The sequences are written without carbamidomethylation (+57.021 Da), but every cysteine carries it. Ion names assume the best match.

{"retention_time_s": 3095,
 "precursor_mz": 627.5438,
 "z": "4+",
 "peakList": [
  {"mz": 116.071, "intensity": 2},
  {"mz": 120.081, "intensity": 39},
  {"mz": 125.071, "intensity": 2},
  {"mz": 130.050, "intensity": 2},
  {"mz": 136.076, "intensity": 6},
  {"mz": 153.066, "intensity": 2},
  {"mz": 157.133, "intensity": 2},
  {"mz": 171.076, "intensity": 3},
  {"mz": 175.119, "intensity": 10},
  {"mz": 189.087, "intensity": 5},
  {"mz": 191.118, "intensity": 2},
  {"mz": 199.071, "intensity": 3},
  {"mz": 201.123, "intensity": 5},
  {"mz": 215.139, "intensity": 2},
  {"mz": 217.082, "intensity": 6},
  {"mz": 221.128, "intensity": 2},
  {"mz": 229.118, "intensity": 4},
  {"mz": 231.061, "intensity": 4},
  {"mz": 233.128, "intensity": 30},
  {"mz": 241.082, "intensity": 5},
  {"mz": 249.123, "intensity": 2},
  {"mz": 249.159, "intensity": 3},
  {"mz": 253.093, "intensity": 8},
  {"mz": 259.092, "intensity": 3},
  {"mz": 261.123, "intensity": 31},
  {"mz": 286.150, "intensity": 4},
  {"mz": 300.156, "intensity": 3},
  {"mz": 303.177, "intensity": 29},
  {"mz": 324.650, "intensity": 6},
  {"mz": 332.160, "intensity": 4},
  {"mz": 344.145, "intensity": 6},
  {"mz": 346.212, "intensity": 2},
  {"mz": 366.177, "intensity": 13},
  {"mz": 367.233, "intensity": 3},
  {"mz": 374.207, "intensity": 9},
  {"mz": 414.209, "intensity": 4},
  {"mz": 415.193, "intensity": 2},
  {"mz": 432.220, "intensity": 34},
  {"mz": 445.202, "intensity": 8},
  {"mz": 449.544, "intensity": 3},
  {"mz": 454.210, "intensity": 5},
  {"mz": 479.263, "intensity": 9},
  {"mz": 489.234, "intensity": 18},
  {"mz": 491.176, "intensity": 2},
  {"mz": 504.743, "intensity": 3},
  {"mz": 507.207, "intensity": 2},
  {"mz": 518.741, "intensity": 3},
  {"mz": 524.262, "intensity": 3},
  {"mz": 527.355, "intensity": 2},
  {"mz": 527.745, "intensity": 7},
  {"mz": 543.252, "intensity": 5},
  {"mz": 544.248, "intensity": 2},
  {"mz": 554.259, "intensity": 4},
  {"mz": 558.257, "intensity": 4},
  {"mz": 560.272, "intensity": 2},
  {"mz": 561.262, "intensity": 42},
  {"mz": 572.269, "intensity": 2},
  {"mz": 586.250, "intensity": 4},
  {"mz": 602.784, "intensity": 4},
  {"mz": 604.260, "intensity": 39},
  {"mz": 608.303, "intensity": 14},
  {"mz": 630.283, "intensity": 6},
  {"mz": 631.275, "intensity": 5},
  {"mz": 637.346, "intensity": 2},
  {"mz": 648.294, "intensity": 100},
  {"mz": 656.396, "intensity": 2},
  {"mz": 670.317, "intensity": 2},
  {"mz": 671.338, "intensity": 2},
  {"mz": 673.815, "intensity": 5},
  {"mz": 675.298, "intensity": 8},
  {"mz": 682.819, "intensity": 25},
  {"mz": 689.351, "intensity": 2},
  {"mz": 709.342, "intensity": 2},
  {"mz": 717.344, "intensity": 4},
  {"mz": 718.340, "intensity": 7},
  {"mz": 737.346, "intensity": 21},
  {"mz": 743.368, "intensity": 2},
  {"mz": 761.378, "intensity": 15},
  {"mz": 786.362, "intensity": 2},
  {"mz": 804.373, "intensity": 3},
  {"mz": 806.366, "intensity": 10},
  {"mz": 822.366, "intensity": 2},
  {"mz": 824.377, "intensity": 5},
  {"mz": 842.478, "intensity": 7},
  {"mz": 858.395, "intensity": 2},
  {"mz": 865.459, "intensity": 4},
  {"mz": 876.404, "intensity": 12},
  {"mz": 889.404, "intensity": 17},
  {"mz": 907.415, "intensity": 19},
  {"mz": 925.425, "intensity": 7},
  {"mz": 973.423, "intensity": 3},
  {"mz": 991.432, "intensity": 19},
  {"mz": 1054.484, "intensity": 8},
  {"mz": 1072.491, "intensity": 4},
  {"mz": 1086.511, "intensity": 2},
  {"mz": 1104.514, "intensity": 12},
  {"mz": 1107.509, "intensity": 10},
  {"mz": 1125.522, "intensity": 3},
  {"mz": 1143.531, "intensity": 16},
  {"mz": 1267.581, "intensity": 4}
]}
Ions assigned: 120.081 imm F | 136.076 imm Y | 171.076 int(ST-H2O) | 175.119 y1 | 189.087 int(ST) | 199.071 int(ES-H2O) | 201.123 int(LS) | 217.082 int(ES) | 221.128 int(TF-CO) | 229.118 int(ID) | 231.061 int(DD) | 233.128 int(PY-CO) | 241.082 int(EE-H2O) | 249.123 int(TF) | 253.093 b2 | 259.092 int(EE) | 261.123 int(PY) | 286.150 y2-NH3 | 303.177 y2 | 324.650 y5++ | 332.160 int(APY) | 344.145 int(IDD) | 366.177 b3 | 374.207 int(PYI) | 414.209 y3-H2O | 415.193 y3-NH3 | 432.220 y3 | 454.210 b8-H2O++ | 479.263 b4 | 489.234 int(PYID) | 507.207 int(YIDD) | 527.745 b9-H2O++ | 543.252 y4-H2O | 544.248 y9-NH3++ | 561.262 y4 | 572.269 b10++ | 604.260 int(PYIDD) | 608.303 b5 | 630.283 y5-H2O | 648.294 y5 | 673.815 y11-H2O++ | 682.819 y11++ | 717.344 int(PYIDDL) | 718.340 y12++ | 737.346 b6 | 743.368 y6-H2O | 761.378 y6 | 806.366 b7-H2O | 824.377 b7 | 858.395 y7-H2O | 876.404 y7 | 907.415 b8-H2O | 925.425 b8 | 973.423 y8-H2O | 991.432 y8 | 1054.484 b9-H2O | 1072.491 b9 | 1086.511 y9-H2O | 1104.514 y9 | 1125.522 b10-H2O | 1143.531 b10 | 1267.581 y10
Potential peptides:
- DHLLEESTFAPYIDDLSEEQR (prob. 99%)
PTMs: none
Molecular formula: C109H163N27O41
Theoretical neutral mass: 2506.1500 Da
Species: Homo sapiens

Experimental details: Origin (species): Homo sapiens. The enzyme used for digestion was trypsin. The fragmentation method was HCD.